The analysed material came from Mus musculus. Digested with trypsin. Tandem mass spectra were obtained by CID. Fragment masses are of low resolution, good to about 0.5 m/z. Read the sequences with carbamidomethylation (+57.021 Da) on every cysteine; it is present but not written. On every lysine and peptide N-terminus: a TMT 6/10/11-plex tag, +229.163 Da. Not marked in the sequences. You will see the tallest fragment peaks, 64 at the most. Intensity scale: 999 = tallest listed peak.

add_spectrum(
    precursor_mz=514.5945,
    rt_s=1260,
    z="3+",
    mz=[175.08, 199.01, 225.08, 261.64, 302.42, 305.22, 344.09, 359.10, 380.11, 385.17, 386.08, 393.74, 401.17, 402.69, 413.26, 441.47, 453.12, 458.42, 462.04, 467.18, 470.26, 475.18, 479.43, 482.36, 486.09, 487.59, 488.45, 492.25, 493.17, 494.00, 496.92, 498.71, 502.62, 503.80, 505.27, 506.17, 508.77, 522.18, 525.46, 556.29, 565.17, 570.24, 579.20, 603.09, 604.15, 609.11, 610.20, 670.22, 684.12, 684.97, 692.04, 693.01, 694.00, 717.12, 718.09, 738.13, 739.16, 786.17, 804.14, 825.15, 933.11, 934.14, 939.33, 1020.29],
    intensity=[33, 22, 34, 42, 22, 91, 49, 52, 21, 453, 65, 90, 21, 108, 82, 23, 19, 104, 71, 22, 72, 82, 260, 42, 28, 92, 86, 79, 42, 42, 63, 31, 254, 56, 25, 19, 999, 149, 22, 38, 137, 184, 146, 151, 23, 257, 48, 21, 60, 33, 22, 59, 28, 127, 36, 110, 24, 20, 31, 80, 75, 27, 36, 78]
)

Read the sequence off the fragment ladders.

Given a precursor m/z of 514.5945 and a charge of 3+, the neutral mass equals 1540.762 Da.

For the y series, read from the C-terminus and start from water plus a proton (19.018):
y1 175.08: +156.06 = R
y3 385.17: +210.09 = a gap that may be L/I + P (this step gives no order)
y4 522.18: +137.01 = H
y5 609.11: +86.93 = S
y6 738.13: +129.02 = E
y7 825.15: +87.02 = S
y8 939.33: +114.18 = N
Last y ion to whole peptide (MH+): 602.44 = an unassigned stretch

Reading the b ions from the N-terminus, with a proton (1.007) as the start:
b1 344.09: +343.08 = N with the terminal +229.16
b2 475.18: +131.09 = M
b3 603.09: +127.91 = Q
b4 717.12: +114.03 = N
b5 804.14: +87.02 = S
b6 933.11: +128.97 = E
b7 1020.29: +87.18 = S

Sequence with mass gaps: NMQNSESH[210.09]R.

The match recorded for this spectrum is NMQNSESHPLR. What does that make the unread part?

Gap 210.09 -> PL (210.137)
Peptide mass: 1540.762 Da (calculated).

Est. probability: 99%
Matched peaks:
175.08: y1
305.22: y5(2+)
344.09: b1
385.17: y3
386.08: y3 M+1
393.74: b5-H2O(2+)
402.69: b5(2+)
413.26: y7(2+)
467.18: b6(2+)
470.26: y8(2+)
475.18: b2
508.77: prec-H2O(3+)
522.18: y4
570.24: b8-H2O(2+)
579.20: b8(2+)
603.09: b3
604.15: b3 M+1
609.11: y5
610.20: y5 M+1
684.12: b10(2+)
717.12: b4
718.09: b4 M+1
738.13: y6
739.16: y6 M+1
804.14: b5
825.15: y7
933.11: b6
934.14: b6 M+1
939.33: y8
1020.29: b7